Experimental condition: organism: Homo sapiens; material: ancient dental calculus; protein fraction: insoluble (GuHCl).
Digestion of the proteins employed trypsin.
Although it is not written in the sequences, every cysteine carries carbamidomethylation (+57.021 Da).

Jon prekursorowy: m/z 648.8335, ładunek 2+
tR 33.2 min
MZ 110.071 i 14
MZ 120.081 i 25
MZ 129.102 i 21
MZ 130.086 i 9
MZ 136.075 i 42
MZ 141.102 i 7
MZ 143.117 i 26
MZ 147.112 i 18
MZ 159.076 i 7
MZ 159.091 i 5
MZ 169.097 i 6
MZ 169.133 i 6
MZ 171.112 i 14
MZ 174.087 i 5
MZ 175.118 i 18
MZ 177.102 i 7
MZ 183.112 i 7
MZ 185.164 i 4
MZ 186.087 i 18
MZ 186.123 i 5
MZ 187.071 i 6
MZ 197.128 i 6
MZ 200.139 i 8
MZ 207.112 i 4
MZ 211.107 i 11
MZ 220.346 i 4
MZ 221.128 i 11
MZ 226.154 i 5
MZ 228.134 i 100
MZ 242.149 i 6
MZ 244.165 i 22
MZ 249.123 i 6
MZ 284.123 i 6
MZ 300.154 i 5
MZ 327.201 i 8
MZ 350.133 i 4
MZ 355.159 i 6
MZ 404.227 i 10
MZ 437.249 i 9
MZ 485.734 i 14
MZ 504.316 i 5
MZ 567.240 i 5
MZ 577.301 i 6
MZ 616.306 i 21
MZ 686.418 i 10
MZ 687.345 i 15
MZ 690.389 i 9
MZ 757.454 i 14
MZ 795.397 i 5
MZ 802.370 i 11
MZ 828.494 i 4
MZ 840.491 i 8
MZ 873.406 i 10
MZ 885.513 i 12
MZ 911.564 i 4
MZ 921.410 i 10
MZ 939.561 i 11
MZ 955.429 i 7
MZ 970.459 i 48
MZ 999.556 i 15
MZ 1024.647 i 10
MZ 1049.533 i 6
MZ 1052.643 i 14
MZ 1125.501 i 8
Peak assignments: 147.112 y1 +K, 404.227 y3 +WA, 616.306 y5 +PN(deam), 687.345 y6 +A, 802.370 y7 +D, 873.406 y8 +A, 970.459 y9 +P, 485.734 y9^2, 228.134 b2 +IN, 327.201 b3 +V, 129.102 y1-18, 130.086 y1-17, 211.107 b2-17, 200.139 a2, 284.123 internal PAD, 355.159 internal PADA, 567.240 internal PADAPN(deam), 159.091 imm(W)
Suggested sequence: INVPADAPN(deam)WAK [0.98]
Mods: deamidation on N9
Molecular formula: C59H89N15O18
Calculated monoisotopic mass: 1295.6510 Da
Bonds covered: 8 of 11
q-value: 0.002
Precursor neutral mass: 1295.652 Da